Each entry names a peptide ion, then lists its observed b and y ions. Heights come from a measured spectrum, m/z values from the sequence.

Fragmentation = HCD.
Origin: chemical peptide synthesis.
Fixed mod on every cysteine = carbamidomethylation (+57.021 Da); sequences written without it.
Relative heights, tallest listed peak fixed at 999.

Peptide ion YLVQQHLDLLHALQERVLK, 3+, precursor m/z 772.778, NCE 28
147.113 116 y1
277.155 222 b2
478.798 38 y8²⁺
547.327 108 y9²⁺
660.411 74 y11²⁺
680.872 70 b11²⁺
716.391 54 b12²⁺
769.399 36 b6
772.933 999 b13²⁺
774.467 95 y13²⁺
842.996 180 y14²⁺
885.552 99 y7
907.026 166 y15²⁺
956.589 124 y8
971.055 173 y16²⁺
997.510 64 b8
1020.589 265 y17²⁺
1093.648 52 y9
1223.678 52 b10

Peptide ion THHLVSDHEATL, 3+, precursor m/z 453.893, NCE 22
132.102 357 y1
233.150 135 y2
239.114 107 b2
245.132 21 b4²⁺
294.666 119 b5²⁺
338.182 16 b6²⁺
376.173 79 b3
386.677 9 y7²⁺
436.211 15 y8²⁺
464.225 41 b8²⁺
489.257 111 b4
528.747 204 b9²⁺
561.283 18 y10²⁺
564.265 580 b10²⁺
570.288 9 y5
588.325 12 b5
614.789 999 b11²⁺
629.812 19 y11²⁺
685.315 9 y6
772.347 151 y7
790.384 20 b7
871.416 11 y8

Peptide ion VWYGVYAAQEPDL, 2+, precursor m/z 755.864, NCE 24
132.102 87 y1
247.129 79 y2
286.155 133 b2
344.182 999 y3
449.218 35 b3
473.224 145 y4
506.240 97 b4
601.283 62 y5
605.308 162 b5
672.320 105 y6
743.357 95 y7
768.372 108 b6
839.409 94 b7
906.420 164 y8
910.446 98 b8
1038.504 82 b9
1167.547 257 b10
1379.627 76 b12

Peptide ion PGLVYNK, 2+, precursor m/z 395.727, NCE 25
147.113 149 y1
155.081 348 b2
261.156 172 y2
268.166 314 b3
318.689 6 y5²⁺
367.234 197 b4
424.219 296 y3
523.287 286 y4
530.297 84 b5
636.372 273 y5
644.340 27 b6
693.393 999 y6

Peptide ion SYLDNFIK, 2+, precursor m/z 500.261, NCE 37
147.113 426 y1
251.103 562 b2
260.197 578 y2
261.158 64 y4²⁺
364.187 19 b3
407.265 285 y3
479.214 8 b4
521.308 482 y4
636.335 674 y5
740.325 5 b6
749.419 999 y6
912.483 32 y7